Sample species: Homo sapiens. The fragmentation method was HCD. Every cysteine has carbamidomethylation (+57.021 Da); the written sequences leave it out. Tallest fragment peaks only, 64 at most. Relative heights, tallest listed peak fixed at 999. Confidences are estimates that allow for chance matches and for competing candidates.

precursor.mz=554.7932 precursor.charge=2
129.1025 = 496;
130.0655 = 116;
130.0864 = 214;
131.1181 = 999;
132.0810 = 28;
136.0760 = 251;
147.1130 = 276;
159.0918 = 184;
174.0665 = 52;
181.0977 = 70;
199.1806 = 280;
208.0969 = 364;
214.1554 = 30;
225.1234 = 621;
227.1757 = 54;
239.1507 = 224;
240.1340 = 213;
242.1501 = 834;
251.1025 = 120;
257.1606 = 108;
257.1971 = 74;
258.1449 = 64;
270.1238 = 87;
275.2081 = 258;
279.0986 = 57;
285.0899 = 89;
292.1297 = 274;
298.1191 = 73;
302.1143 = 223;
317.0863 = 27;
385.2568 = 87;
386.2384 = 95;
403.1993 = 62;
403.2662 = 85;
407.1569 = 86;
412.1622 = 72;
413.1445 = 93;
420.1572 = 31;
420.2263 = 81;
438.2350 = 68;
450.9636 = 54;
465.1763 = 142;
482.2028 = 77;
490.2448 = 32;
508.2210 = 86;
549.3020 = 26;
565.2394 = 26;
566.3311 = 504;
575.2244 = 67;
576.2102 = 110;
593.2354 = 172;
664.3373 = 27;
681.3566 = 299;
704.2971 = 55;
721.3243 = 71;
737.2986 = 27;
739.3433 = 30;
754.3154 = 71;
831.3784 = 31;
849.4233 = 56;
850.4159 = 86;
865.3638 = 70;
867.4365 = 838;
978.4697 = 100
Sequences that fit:
- LQWDYQKK 0.99
Modified residues: none; Monoisotopic mass: 1107.5713 Da; Error: +0.5 ppm; Protein match: T-complex protein 11-like protein 2 (TCP11L2, Q8N4U5); Residues: 309-316; Neutral mass: 1107.572 Da; Order not fixed by the main ion series: L1-Q2
Fragment assignments:
- y1-H2O, 129.1025
- y1-NH3, 130.0864
- imm. Y, 136.0760
- y1, 147.1130
- imm. W, 159.0918
- a2, 214.1554
- b2-NH3, 225.1234
- b2, 242.1501
- int DY-CO, 251.1025
- int QK, 257.1606
- y2-H2O, 257.1971
- y2, 275.2081
- int DY, 279.0986
- int YQ, 292.1297
- int WD, 302.1143
- y3-H2O, 385.2568
- y3-NH3, 386.2384
- y3, 403.2662
- int DYQ, 407.1569
- int YQK, 420.2263
- int WDY, 465.1763
- y4-NH3, 549.3020
- y4, 566.3311
- int QWDY, 593.2354
- y5-NH3, 664.3373
- y5, 681.3566
- y6-H2O, 849.4233
- y6-NH3, 850.4159
- y6, 867.4365
- y7-NH3, 978.4697